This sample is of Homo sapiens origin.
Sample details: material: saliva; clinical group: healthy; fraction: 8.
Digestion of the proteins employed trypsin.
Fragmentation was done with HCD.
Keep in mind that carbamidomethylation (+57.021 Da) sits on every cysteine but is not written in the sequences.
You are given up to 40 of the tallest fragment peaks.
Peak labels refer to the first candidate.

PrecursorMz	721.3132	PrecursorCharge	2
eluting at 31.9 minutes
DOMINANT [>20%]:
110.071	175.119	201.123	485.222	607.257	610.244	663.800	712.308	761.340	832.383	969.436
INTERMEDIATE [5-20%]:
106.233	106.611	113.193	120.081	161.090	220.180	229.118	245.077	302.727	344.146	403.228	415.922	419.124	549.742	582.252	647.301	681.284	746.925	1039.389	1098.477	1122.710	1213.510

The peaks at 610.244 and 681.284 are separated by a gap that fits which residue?
A difference of 71.040 is observed; it matches alanine (A), residue mass 71.037.

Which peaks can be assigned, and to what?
{"y1 +R": 175.119, "y3 +VE": 403.228, "y5 +ED": 647.301, "y6 +N": 761.340, "y7 +A": 832.383, "y8 +H": 969.436, "y8 2+": 485.222, "y9 +E": 1098.477, "y9 2+": 549.742, "y10 +D": 1213.510, "y10 2+": 607.257, "y11 2+ +I": 663.800, "b2 +N[+0.9840]I": 229.118, "b3 +D": 344.146, "b5 +EH": 610.244, "b6 +A": 681.284, "b9 +NED": 1039.389, "a2": 201.123, "a5": 582.252, "precursor-H2O 2+": 712.308, "DE internal": 245.077, "imm H": 110.071}

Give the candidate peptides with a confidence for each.
N[+0.9840]IDEHANEDVER
Reliability: high

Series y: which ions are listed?
y1, y3, y5, y6, y7, y8, y9, y10 and y11.

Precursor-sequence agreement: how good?
The calculated m/z equals 721.3131; accordingly, the error equals +0.1 ppm.